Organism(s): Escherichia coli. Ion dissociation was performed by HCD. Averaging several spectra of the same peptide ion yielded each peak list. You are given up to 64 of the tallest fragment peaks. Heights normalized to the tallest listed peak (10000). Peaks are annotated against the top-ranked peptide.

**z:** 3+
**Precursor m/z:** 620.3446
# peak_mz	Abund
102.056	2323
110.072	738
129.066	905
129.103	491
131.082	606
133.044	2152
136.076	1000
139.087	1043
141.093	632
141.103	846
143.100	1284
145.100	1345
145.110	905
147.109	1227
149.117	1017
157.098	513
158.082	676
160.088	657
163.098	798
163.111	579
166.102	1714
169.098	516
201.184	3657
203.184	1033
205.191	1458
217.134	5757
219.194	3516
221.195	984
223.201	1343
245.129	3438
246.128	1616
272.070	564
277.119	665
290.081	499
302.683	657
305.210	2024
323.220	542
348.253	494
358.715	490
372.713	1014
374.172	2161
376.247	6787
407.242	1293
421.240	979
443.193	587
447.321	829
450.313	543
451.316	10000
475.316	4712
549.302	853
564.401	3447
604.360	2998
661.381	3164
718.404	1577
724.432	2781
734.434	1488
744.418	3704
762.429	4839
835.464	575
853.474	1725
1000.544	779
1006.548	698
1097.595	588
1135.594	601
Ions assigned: y1 +K(itraq8) = 451.316, y2 +L = 564.401, y3 +C(cam) = 724.432, y4 +E = 853.474, y5 +F = 1000.544, y6 +P = 1097.595, y6^2+ = 549.302, b1 +(itraq8)-A = 376.247, b2 +V = 475.316, b3 +E = 604.360, b4 +G = 661.381, b5 +T = 762.429, b7 +PF = 1006.548, b8 +E = 1135.594, y4-H2O = 835.464, b5-H2O = 744.418, a1 = 348.253, a2 = 447.321, a5 = 734.434, int(PF-CO) = 217.134, int(PF) = 245.129, int(EC(cam)-H2O) = 272.070, int(FE) = 277.119, int(EC(cam)) = 290.081, int(PFE) = 374.172, Imm-E = 102.056, Imm-C(cam) = 133.044, tag ion = 305.210
ID: (itraq8)-AVEGTPFEC(cam)LK(itraq8)
Confidence in the match: 0.99
Modified residues: an iTRAQ 8-plex tag on the N-terminus, carbamidomethylation on C9 and an iTRAQ 8-plex tag on K11
Theoretical neutral mass: 1858.0120 Da
Share of listed intensity explained: 65%
Cleavages seen: 10 of 10
Organism: Escherichia coli